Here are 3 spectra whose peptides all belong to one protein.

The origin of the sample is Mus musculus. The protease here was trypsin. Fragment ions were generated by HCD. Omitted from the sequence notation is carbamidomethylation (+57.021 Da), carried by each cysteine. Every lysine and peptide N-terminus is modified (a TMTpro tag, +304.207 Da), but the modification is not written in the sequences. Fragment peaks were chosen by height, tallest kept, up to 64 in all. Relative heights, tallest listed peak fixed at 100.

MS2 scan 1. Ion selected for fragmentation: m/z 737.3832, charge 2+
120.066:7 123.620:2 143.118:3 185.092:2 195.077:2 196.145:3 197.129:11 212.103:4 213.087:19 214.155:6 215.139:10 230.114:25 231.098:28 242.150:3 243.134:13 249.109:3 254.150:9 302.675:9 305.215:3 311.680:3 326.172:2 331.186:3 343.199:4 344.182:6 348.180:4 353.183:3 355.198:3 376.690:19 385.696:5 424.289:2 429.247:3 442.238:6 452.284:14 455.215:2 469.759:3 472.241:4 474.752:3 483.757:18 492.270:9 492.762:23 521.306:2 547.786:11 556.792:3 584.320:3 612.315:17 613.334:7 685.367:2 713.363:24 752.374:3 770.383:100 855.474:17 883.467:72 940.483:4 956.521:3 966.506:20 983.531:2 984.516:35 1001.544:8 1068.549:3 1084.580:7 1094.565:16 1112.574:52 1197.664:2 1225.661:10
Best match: FCTGLTQIET
P(correct): 0.99
Annotation:
120.066 7 y1
123.620 2 n/a
143.118 3 n/a
185.092 2 n/a
195.077 2 n/a
196.145 3 n/a
197.129 11 internal-LT-H2O
212.103 4 internal-TQ-H2O
213.087 19 n/a
214.155 6 internal-QI-CO
215.139 10 internal-LT
230.114 25 internal-TQ
231.098 28 y2-H2O
242.150 3 internal-QI
243.134 13 internal-IE
249.109 3 y2
254.150 9 n/a
302.675 9 n/a
305.215 3 cleaved tag
311.680 3 n/a
326.172 2 n/a
331.186 3 n/a
343.199 4 internal-LTQ
344.182 6 y3-H2O
348.180 4 n/a
353.183 3 n/a
355.198 3 n/a
376.690 19 n/a
385.696 5 n/a
424.289 2 a1
429.247 3 n/a
442.238 6 n/a
452.284 14 b1
455.215 2 n/a
469.759 3 n/a
472.241 4 y4-H2O
474.752 3 n/a
483.757 18 n/a
492.270 9 n/a
492.762 23 n/a
521.306 2 n/a
547.786 11 n/a
556.792 3 n/a
584.320 3 a2
612.315 17 b2
613.334 7 n/a
685.367 2 a3
713.363 24 b3
752.374 3 b4-H2O
770.383 100 b4
855.474 17 a5
883.467 72 b5
940.483 4 n/a
956.521 3 a6
966.506 20 b6-H2O
983.531 2 n/a
984.516 35 b6
1001.544 8 n/a
1068.549 3 n/a
1084.580 7 a7
1094.565 16 b7-H2O
1112.574 52 b7
1197.664 2 a8
1225.661 10 b8

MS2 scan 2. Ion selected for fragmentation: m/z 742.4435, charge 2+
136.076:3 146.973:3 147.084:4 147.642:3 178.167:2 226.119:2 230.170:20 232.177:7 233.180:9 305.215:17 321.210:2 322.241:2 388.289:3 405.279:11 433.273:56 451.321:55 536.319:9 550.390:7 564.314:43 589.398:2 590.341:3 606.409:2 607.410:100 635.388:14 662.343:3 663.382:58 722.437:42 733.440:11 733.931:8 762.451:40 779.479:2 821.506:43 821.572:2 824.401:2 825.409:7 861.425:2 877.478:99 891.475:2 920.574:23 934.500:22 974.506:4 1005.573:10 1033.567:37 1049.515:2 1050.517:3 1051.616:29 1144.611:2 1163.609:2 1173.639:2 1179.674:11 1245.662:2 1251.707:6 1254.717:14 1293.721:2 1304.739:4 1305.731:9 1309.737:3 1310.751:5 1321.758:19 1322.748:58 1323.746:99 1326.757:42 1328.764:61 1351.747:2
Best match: QMVVDGVK
P(correct): 0.99
Annotation:
136.076 3 n/a
146.973 3 n/a
147.084 4 n/a
147.642 3 n/a
178.167 2 n/a
226.119 2 n/a
230.170 20 n/a
232.177 7 n/a
233.180 9 n/a
305.215 17 cleaved tag
321.210 2 n/a
322.241 2 n/a
388.289 3 n/a
405.279 11 a1
433.273 56 b1
451.321 55 y1
536.319 9 a2
550.390 7 y2
564.314 43 b2
589.398 2 y3-H2O
590.341 3 n/a
606.409 2 n/a
607.410 100 y3
635.388 14 a3
662.343 3 n/a
663.382 58 b3
722.437 42 y4
733.440 11 precursor-H2O++
733.931 8 precursor-NH3++
762.451 40 b4
779.479 2 n/a
821.506 43 y5
821.572 2 n/a
824.401 2 n/a
825.409 7 n/a
861.425 2 n/a
877.478 99 b5
891.475 2 n/a
920.574 23 y6
934.500 22 b6
974.506 4 n/a
1005.573 10 a7
1033.567 37 b7
1049.515 2 n/a
1050.517 3 n/a
1051.616 29 y7
1144.611 2 n/a
1163.609 2 n/a
1173.639 2 n/a
1179.674 11 n/a
1245.662 2 n/a
1251.707 6 n/a
1254.717 14 n/a
1293.721 2 n/a
1304.739 4 n/a
1305.731 9 n/a
1309.737 3 n/a
1310.751 5 n/a
1321.758 19 n/a
1322.748 58 n/a
1323.746 99 n/a
1326.757 42 n/a
1328.764 61 n/a
1351.747 2 n/a

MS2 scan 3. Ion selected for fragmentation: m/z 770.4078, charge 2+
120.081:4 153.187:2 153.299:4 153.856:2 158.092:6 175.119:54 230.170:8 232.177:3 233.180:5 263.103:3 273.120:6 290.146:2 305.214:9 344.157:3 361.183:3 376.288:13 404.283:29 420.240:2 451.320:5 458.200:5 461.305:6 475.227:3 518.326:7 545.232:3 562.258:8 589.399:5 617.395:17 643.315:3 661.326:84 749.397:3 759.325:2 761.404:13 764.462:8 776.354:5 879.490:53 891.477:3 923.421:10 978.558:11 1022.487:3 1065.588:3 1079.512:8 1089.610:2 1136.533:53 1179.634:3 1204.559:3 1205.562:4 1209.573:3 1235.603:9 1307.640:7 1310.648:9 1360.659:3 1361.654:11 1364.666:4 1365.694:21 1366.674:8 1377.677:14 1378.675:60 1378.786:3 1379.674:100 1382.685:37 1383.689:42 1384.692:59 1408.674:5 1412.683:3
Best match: VGGVFDVSNADR
P(correct): 0.99
Annotation:
120.081 4 imm. F
153.187 2 n/a
153.299 4 n/a
153.856 2 n/a
158.092 6 y1-NH3
175.119 54 y1
230.170 8 n/a
232.177 3 n/a
233.180 5 n/a
263.103 3 internal-FD
273.120 6 y2-NH3
290.146 2 y2
305.214 9 cleaved tag
344.157 3 y3-NH3
361.183 3 y3
376.288 13 a1
404.283 29 b1
420.240 2 n/a
451.320 5 n/a
458.200 5 y4-NH3
461.305 6 b2
475.227 3 y4
518.326 7 b3
545.232 3 y5-NH3
562.258 8 y5
589.399 5 a4
617.395 17 b4
643.315 3 y6-H2O
661.326 84 y6
749.397 3 n/a
759.325 2 y7-NH3
761.404 13 precursor-H2O++
764.462 8 b5
776.354 5 y7
879.490 53 b6
891.477 3 n/a
923.421 10 y8
978.558 11 b7
1022.487 3 y9
1065.588 3 b8
1079.512 8 y10
1089.610 2 n/a
1136.533 53 y11
1179.634 3 b9
1204.559 3 n/a
1205.562 4 n/a
1209.573 3 n/a
1235.603 9 n/a
1307.640 7 n/a
1310.648 9 n/a
1360.659 3 n/a
1361.654 11 n/a
1364.666 4 n/a
1365.694 21 b11
1366.674 8 n/a
1377.677 14 n/a
1378.675 60 n/a
1378.786 3 n/a
1379.674 100 n/a
1382.685 37 n/a
1383.689 42 n/a
1384.692 59 n/a
1408.674 5 n/a
1412.683 3 n/a

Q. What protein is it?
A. Creatine kinase B-type (Ckb, Q04447).

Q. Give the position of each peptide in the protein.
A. FCTGLTQIET (253-262), VGGVFDVSNADR (330-341), QMVVDGVK (351-358).

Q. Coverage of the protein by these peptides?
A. Out of 381 residues, 30; that is 8%.